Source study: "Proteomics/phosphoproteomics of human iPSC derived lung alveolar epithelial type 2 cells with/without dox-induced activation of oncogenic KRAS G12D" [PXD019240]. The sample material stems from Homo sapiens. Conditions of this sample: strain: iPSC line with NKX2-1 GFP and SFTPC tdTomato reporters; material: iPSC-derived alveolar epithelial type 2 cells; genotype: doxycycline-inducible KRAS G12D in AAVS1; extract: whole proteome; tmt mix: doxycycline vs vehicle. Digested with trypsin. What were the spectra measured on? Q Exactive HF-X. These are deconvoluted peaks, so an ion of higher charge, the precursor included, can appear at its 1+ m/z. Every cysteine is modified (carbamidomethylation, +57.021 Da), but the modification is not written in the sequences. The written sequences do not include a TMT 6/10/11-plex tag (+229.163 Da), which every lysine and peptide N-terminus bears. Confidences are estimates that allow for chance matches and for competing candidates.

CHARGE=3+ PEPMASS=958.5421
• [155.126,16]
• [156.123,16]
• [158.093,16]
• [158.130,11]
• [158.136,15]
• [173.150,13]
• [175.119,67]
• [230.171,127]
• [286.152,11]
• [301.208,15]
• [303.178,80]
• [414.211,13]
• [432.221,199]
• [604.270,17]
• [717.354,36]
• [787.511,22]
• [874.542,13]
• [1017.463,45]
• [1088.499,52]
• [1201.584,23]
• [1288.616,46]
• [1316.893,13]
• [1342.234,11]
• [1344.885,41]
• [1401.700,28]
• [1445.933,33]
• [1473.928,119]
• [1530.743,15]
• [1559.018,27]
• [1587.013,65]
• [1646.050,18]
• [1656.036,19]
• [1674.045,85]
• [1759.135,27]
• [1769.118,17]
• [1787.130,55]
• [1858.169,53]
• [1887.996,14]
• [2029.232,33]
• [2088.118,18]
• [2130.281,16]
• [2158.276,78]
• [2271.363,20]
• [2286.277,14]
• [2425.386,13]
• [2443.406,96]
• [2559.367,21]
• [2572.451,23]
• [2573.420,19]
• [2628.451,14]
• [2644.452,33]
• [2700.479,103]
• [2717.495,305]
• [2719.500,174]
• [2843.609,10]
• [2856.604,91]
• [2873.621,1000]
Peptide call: ALIEMEKQQQDQVDRNIK (confidence 0.60)
Precursor neutral mass: 2872.604 Da
What each peak is:
prec 2873.621
intact tag 230.171
y17 2573.420
b1 301.208
y5 874.542